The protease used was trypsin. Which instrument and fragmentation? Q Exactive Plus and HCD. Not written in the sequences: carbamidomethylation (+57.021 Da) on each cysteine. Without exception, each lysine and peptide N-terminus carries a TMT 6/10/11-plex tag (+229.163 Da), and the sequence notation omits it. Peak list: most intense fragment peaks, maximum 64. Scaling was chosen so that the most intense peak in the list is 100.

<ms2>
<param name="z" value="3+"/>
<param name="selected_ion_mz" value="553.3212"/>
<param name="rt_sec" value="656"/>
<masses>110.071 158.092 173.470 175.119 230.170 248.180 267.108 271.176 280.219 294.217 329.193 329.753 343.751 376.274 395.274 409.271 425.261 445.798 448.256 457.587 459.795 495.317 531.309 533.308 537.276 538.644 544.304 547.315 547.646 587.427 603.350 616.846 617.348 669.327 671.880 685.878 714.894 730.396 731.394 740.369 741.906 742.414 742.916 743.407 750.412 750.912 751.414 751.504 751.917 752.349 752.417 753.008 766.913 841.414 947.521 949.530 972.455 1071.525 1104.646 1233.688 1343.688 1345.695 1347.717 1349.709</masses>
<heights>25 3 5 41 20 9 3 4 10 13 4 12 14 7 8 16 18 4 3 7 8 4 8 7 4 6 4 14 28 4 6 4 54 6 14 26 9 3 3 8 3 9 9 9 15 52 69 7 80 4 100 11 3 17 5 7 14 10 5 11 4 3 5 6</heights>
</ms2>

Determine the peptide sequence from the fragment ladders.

The precursor at m/z 553.3212 with charge 3+ has a neutral mass of 1656.942 Da.

y ladder from the C-terminus, baseline water + proton = 19.018:
y1 175.119: +156.101 = R
y3 425.261: +250.142 = a gap that fits H + L/I (order open)
y5 669.327: +244.066 = a gap that fits D + E (order open)
y6 740.369: +71.042 = A
y7 841.414: +101.045 = T
y8 972.455: +131.041 = M
y9 1071.525: +99.070 = V
Whole peptide (MH+) minus the last y ion: 586.42 = K(+229.16) with the terminal +229.16

b series read N-terminus first; origin at a proton (1.007):
b1 587.427: +586.420 = K(+229.16) with the terminal +229.16
b(n) 1104.646: +517.219 = residues left unassigned
b(n) 1233.688: +129.042 = E
Spacing between the final b ion and MH+ minus water: 406.25 = residues left unassigned

The complement of y 669.327 lies 115.02 from b 1104.646: D

Result: KVMTADE<250.142>R, incomplete where a mass is shown.

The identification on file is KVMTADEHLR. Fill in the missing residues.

250.142: HL, 250.143 by calculation
The whole peptide comes to 1656.939 Da, against 1656.942 measured.

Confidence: 99%
Explained peaks:
617.348	b7++
175.119	y1+
547.646	parent-NH3+++
685.878	b8++
110.071	Imm-H
230.170	cleaved tag
425.261	y3+
841.414	y7+
409.271	b3++
972.455	y8+
343.751	b2++
547.315	parent-H2O+++
294.217	b1++
1233.688	b7+
1071.525	y9+
742.916	b9++ isotope
742.414	b9++
740.369	y6+
459.795	b4++
669.327	y5+
1104.646	b6+
537.276	y4-NH3+
587.427	b1+
495.317	b5++
271.176	y2-NH3+
158.092	y1-NH3+